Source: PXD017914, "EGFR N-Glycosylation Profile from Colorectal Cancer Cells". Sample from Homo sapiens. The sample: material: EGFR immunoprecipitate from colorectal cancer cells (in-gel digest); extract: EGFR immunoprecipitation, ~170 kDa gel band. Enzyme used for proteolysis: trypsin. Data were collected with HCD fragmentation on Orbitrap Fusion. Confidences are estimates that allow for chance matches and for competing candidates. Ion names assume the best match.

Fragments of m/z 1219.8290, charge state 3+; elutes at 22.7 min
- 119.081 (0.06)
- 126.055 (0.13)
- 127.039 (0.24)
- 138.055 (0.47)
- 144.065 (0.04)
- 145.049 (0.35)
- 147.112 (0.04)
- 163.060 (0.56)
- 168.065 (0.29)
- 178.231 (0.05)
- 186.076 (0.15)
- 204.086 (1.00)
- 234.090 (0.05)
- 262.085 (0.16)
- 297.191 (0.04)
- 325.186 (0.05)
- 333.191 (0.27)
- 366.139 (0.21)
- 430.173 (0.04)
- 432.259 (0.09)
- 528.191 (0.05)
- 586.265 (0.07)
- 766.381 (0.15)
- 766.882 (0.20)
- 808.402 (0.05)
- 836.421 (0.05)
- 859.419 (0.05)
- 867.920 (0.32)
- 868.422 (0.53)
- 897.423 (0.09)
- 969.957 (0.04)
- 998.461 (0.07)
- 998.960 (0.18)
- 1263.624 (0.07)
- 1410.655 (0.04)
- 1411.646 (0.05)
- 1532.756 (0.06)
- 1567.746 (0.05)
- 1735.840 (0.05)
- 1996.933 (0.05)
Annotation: none
Candidates: not identified
Precursor neutral mass: 3656.465 Da